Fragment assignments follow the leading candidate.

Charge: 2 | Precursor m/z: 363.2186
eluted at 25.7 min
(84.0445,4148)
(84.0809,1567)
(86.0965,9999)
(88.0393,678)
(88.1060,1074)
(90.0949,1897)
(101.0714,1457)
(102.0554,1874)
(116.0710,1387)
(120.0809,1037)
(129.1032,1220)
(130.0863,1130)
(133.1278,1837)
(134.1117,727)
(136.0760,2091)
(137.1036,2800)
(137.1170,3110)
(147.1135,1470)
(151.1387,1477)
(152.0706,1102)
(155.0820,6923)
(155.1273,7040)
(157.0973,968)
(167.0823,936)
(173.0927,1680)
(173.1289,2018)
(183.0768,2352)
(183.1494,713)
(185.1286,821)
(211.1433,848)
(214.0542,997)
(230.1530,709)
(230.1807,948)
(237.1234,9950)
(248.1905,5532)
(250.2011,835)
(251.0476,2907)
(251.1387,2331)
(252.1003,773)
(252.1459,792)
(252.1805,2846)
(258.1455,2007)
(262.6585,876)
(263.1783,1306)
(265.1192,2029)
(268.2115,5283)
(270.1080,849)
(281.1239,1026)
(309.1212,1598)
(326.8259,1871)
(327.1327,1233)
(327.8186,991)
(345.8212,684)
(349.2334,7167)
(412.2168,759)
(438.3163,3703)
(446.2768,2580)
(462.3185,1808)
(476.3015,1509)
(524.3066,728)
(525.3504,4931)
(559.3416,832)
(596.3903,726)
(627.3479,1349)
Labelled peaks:
  155.1273 y1 +K[Label:13C(6)15N(2)]
  268.2115 y2 +L
  438.3163 y4 +GI
  525.3504 y5 +S
  263.1783 y5 2+
  596.3903 y6 +A
  137.1170 y1-H2O
  250.2011 y2-H2O
  183.0768 b2-H2O
  270.1080 b3-H2O
  327.1327 b4-H2O
  102.0554 a1
  173.0927 a2
  258.1455 int. SGI
  84.0445 imm E-H2O
  86.0965 imm L/I
Assignment: EASGILK[Label:13C(6)15N(2)]
Match confidence: secure
Chemical formula: C25[13C]6H56N6[15N]2O11
Precursor error: +2.2 ppm
Stretches of unproven order: G4-I5

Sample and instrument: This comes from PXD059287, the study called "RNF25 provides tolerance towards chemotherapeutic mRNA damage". Taxon: Homo sapiens. Sample conditions: strain: HAP1; material: cells; dose: 5 µM; time: 4 hours; extract: diGly (ubiquitin remnant) peptide enrichment. The digest was prepared with trypsin. MS instrument: Q Exactive Plus | fragmentation: HCD.